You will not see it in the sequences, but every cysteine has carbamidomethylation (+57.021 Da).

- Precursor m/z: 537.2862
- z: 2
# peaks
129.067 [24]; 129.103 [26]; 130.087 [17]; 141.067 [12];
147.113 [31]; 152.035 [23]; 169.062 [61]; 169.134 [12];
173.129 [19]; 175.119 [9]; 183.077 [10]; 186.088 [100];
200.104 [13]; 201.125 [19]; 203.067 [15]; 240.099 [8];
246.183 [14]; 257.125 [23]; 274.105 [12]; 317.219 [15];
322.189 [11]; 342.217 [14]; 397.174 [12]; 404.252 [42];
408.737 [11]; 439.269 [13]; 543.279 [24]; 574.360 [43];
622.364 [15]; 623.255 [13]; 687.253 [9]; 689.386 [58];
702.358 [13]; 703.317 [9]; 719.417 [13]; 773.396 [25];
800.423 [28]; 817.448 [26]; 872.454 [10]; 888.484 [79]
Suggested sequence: GQAQDGISAVK [high]
Chemical formula: C44H76N14O17
Mass error: +6.1 ppm
Bonds covered: 8 of 10
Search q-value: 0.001
Observed mass: 1072.558 Da
Order not shown by the fragments: G1-Q2, G6-I7
Peak assignments:
b2: 186.088
y9: 888.484
b2-NH3: 169.062
y7: 689.386
y6: 574.360
y4: 404.252
y1: 147.113
y8-NH3: 800.423
y8: 817.448
y1-H2O: 129.103
b3: 257.125
internal-IS-CO: 173.129
internal-IS: 201.125
y1-NH3: 130.087
y3: 317.219
y2: 246.183
internal-QA: 200.104
b3-NH3: 240.099

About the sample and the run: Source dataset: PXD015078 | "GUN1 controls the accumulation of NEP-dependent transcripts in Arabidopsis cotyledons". The biological material was derived from Arabidopsis thaliana. Recorded for this sample: strain: Col-0; genotype: wild type; material: seedlings (cotyledons); treatment: lincomycin; time: 6 days after sowing; extract: soluble protein fraction. Proteins were proteolysed with trypsin. Source instrument: Q Exactive.